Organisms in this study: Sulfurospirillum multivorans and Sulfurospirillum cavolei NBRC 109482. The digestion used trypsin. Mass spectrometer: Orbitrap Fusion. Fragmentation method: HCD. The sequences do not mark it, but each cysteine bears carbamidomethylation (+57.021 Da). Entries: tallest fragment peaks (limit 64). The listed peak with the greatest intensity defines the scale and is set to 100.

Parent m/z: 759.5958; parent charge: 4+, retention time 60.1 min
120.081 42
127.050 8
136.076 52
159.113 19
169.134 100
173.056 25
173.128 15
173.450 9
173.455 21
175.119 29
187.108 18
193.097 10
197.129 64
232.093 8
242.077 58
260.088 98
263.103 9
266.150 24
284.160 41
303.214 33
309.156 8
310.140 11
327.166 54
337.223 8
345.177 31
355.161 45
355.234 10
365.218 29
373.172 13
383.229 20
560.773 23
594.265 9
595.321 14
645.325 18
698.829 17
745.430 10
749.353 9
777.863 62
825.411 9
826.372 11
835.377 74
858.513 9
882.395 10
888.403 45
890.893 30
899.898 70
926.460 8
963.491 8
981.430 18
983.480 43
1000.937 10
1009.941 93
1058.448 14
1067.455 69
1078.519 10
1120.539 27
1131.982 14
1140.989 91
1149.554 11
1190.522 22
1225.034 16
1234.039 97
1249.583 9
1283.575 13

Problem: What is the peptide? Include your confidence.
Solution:
* GDSLPVSVFN[Deamidated]GYEDGTFEHGTTEYEKR (99%)

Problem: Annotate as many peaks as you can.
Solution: imm F (120.081) | imm Y (136.076) | int. VS-CO (159.113) | int. PV-CO (169.134) | b2+ (173.056) | y1+ (175.119) | int. VS (187.108) | int. PV (197.129) | a3+ (232.093) | b3-H2O+ (242.077) | b3+ (260.088) | int. FN[Deamidated] (263.103) | int. PVS-H2O (266.150) | int. PVS (284.160) | y2+ (303.214) | a4+ (345.177) | b4-H2O+ (355.161) | b4+ (373.172) | int. PVSV (383.229) | y9++ (560.773) | y4+ (595.321) | int. PVSVFN[Deamidated] (645.325) | y11++ (698.829) | y12++ (749.353) | y13++ (777.863) | y6+ (825.411) | y14-H2O++ (826.372) | y14++ (835.377) | y23+++ (888.403) | y15-H2O++ (890.893) | y15++ (899.898) | y7+ (926.460) | y16++ (981.430) | y8+ (983.480) | y17-H2O++ (1000.937) | y17++ (1009.941) | y18-H2O++ (1058.448) | y18++ (1067.455) | y9+ (1120.539) | y19-H2O++ (1131.982) | y19++ (1140.989) | y20++ (1190.522) | y21-H2O++ (1225.034) | y21++ (1234.039) | y10+ (1249.583) | y22++ (1283.575)

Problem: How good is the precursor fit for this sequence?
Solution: The error is +2.4 ppm, given a calculated m/z of 759.5940.